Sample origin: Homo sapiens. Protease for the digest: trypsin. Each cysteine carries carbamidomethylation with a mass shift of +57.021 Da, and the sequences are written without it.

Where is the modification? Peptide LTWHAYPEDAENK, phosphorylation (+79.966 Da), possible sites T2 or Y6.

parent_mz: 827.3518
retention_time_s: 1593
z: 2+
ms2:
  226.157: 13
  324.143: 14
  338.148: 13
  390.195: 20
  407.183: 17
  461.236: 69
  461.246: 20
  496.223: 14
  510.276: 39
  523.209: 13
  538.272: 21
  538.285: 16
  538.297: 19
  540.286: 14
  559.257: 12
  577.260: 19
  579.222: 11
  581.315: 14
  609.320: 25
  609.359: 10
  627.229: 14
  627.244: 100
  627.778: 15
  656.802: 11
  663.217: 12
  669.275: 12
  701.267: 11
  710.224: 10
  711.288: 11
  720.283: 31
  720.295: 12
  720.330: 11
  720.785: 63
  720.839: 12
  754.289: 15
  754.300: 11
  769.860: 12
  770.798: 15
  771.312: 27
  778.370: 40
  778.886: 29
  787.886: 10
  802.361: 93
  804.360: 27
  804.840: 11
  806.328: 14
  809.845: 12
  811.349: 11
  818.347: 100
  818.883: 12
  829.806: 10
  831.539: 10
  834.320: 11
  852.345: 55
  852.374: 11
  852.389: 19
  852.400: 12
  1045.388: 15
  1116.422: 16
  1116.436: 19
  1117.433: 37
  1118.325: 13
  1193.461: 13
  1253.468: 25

The observation of b5 at 609.320, y10²⁺ at 627.244 and y11²⁺ at 720.283 is consistent with Y6 and inconsistent with T2. The modification sits at Y6, so the peptide is LTWHAY(ph)PEDAENK.

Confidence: 0.99
Marked peaks: y3 390.195; y4 461.236; y7 802.361; y8 1045.388; y9 1116.422; y10 1253.468; y10²⁺ 627.244; y11²⁺ 720.283; y12²⁺ 770.798; b4 538.272; b5 609.320; b6 852.345; b9 1193.461; b12²⁺ 754.300; y11-H2O²⁺ 711.288; b6-H2O 834.320; a5 581.315; parent-H3PO4²⁺ 778.370; parent-H2O²⁺ 818.347; WH internal 324.143